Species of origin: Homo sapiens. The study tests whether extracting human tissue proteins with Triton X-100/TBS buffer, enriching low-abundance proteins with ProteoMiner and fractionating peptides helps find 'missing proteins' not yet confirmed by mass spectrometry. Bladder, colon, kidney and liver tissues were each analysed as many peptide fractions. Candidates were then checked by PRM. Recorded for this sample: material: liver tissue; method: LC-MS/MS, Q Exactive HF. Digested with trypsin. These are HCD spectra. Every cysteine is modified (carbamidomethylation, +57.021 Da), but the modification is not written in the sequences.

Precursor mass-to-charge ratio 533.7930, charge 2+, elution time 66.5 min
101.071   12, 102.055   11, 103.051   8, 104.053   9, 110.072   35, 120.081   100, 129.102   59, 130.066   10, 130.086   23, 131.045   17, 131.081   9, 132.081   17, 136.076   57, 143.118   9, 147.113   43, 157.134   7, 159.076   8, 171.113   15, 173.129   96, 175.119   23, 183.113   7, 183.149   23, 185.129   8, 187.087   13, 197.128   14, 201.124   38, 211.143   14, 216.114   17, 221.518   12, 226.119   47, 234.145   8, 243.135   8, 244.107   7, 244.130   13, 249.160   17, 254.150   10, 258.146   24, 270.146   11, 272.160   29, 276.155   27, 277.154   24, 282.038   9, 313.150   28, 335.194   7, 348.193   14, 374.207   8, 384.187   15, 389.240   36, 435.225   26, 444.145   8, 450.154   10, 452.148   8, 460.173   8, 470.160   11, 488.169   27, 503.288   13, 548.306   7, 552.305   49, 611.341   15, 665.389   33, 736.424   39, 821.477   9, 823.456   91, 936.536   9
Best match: [+43.0058]-SLSAIYLEK (confidence 99%)
PTMs: carbamylation on the N-terminus | Elemental formula: C48H79N11O16 | Calculated mass: 1065.5706 Da | Error: +0.8 ppm | Explained intensity: 50% | Protein: Plectin (PLEC, Q15149) | Species: Homo sapiens | Neutral mass: 1065.571 Da | Stretches of unproven order: none
Peak identities: 147.113 is y1, 276.155 is y2, 389.240 is y3, 552.305 is y4, 665.389 is y5, 736.424 is y6, 823.456 is y7, 936.536 is y8, 131.045 is b1, 244.130 is b2, 129.102 is y1-H2O, 130.086 is y1-NH3, 258.146 is y2-H2O, 226.119 is b2-H2O, 313.150 is b3-H2O, 384.187 is b4-H2O, 103.051 is a1, 254.150 is int. LSA-H2O, 272.160 is int. LSA, 348.193 is int. AIY, 435.225 is int. SAIY, 102.055 is imm E, 136.076 is imm Y